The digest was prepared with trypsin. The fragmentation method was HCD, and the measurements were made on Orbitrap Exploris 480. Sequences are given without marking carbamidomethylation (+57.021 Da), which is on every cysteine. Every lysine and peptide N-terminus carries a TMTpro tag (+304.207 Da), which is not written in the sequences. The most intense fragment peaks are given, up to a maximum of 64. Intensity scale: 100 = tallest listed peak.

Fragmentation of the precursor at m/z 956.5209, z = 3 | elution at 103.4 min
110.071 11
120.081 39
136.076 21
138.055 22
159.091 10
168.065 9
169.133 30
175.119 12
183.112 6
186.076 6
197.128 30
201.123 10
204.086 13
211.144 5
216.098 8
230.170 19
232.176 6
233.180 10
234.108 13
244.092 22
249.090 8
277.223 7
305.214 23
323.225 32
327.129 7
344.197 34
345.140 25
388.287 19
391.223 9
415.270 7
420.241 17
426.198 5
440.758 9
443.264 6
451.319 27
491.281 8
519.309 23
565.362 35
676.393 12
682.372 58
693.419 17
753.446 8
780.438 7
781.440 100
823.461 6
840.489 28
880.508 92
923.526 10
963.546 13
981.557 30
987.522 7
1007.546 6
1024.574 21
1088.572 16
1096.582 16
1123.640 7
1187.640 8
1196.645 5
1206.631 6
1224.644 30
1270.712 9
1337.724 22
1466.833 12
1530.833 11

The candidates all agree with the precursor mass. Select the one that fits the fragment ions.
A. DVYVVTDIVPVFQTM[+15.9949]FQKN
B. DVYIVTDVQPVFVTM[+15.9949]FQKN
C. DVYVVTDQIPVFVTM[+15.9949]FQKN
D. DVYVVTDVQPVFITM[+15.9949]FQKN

C, DVYVVTDQIPVFVTM[+15.9949]FQKN. In terms of matched b and y ions, the counts are 13 for A, 12 for B, 16 for C and 13 for D.

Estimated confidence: 99%
Ions assigned:
m/z 781.44: b4+
m/z 880.51: b5+
m/z 682.37: b3+
m/z 120.08: immonium F
m/z 565.36: y2+
m/z 344.20: int. PVF
m/z 169.13: int. PV-CO
m/z 197.13: int. PV
m/z 1224.64: b8+
m/z 981.56: b6+
m/z 840.49: y4+
m/z 345.14: int. TDQ
m/z 305.21: intact tag
m/z 519.31: b2+
m/z 1337.72: b9+
m/z 244.09: int. DQ
m/z 1024.57: y6-CH4SO+
m/z 136.08: immonium Y
m/z 420.24: b1+
m/z 693.42: y3+
m/z 1096.58: b7+
m/z 1088.57: y6+
m/z 963.55: b6-H2O+
m/z 1466.83: y10-CH4SO+
m/z 676.39: y3-NH3+
m/z 1530.83: y10+
m/z 923.53: y5-CH4SO+
m/z 201.12: int. VT
m/z 1270.71: y8-CH4SO+
m/z 216.10: int. DQ-CO
m/z 249.09: int. TM[+15.9949]
m/z 1187.64: y7+
m/z 753.45: a4+
m/z 1123.64: y7-CH4SO+
m/z 987.52: y5+
m/z 327.13: int. TDQ-H2O
m/z 1206.63: b8-H2O+
m/z 823.46: y4-NH3+
m/z 183.11: int. VT-H2O
m/z 443.26: int. PVFV
m/z 211.14: int. IP
m/z 1196.65: a8+